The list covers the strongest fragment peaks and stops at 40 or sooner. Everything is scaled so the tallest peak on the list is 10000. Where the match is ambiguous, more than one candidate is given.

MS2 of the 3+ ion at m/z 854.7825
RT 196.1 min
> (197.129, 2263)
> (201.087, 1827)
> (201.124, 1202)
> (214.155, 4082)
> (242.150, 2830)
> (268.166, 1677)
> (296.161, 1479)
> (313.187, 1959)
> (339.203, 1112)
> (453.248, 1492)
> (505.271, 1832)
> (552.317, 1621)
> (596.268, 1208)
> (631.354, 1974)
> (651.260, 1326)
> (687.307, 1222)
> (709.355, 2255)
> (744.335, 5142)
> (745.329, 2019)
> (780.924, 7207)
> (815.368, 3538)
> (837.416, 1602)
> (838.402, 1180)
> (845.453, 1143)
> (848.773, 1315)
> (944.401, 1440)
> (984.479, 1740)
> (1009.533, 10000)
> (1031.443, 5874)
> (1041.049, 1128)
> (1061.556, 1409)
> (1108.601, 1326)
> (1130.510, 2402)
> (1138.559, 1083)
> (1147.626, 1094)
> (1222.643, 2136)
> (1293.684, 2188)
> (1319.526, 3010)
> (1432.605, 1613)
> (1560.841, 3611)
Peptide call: QLAEGNLEFPGLANVPTH(+57.02)LELDK (prob. 0.25) / QLAEGNLEFPGLANVPTHLE(+57.02)LDK (prob. 0.05) / QLAEGNLEFPGLANVPTHLELD(+57.02)K (prob. 0.05)
Same sequence; the site is what is uncertain.
Identified fragments for the first candidate: y8 at 1009.533 | y8²⁺ at 505.271 | y9 +V at 1108.601 | y10 +N at 1222.643 | y11 +A at 1293.684 | y14 +PGL at 1560.841 | y14²⁺ at 780.924 | b2 +QL at 242.150 | b3 +A at 313.187 | y15-H2O²⁺ at 845.453 | b3-NH3 at 296.161 | b6-NH3 at 596.268 | b7-NH3 at 709.355 | b8-H2O at 837.416 | b8-NH3 at 838.402 | b9-H2O at 984.479 | b11-H2O at 1138.559 | a2 at 214.155 | p-H2O³⁺ at 848.773 | int VP at 197.129 | int AE at 201.087 | int PGL at 268.166 | int PGLA at 339.203 | int PGLAN at 453.248 | int PGLANV at 552.317

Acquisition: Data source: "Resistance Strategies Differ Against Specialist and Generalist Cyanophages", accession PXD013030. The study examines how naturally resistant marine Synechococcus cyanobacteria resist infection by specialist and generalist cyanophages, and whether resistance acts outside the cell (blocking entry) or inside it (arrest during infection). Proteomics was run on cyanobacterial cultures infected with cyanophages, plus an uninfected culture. Sample conditions: organism: Synechococcus; treatment: cyanophage infection. Enzyme used for proteolysis: trypsin. For these measurements the instrument was Q Exactive and fragmentation was done by HCD.